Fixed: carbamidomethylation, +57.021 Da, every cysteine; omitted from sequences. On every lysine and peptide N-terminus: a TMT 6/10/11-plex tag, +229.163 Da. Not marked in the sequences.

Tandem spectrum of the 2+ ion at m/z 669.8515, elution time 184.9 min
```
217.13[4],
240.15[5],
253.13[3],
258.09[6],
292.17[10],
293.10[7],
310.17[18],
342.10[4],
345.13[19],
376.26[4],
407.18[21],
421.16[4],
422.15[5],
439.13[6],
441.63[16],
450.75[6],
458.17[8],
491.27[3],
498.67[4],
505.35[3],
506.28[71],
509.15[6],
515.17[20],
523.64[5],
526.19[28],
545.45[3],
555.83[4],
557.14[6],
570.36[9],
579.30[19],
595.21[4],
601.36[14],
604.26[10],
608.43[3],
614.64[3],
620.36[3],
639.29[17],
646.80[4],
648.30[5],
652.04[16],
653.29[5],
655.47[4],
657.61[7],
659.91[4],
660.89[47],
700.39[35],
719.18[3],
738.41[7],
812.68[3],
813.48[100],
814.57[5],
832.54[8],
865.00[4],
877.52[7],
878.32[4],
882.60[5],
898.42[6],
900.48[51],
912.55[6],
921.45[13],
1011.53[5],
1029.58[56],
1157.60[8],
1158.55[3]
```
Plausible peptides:
- ELEVLSEQY - 99%
Calculated mass: 1337.6918 Da; Precursor error: -2.5 ppm; Share of listed intensity explained: 54%; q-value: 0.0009; Protein match: Myosin phosphatase Rho-interacting protein (Mprip, Q9ERE6); Protein positions: 823-831; Organism: Rattus norvegicus; Termini: one end was not made by the enzyme; Order not shown by the fragments: E1-E3
Fragment assignments:
292.17 y2-H2O
310.17 y2
421.16 y3-H2O
422.15 y3-NH3
439.13 y3
509.15 y4-NH3
526.19 y4
601.36 b3
639.29 y5
660.89 prec-H2O^2
700.39 b4
738.41 y6
813.48 b5
814.57 b5 isotope
882.60 b6-H2O
900.48 b6
1011.53 b7-H2O
1029.58 b7
1157.60 b8
1158.55 b8 isotope

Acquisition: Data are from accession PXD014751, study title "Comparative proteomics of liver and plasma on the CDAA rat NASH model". organism=Rattus norvegicus. Sample conditions: strain: Han Wistar (RjHan:WI); time: 12 weeks on diet; diet: CDAA and CSAA animals mixed in one TMT plex. The digest was prepared with trypsin. Precursors were fragmented using CID; instrument: Orbitrap Fusion Lumos. Expect fragment mass errors of up to 0.5 m/z.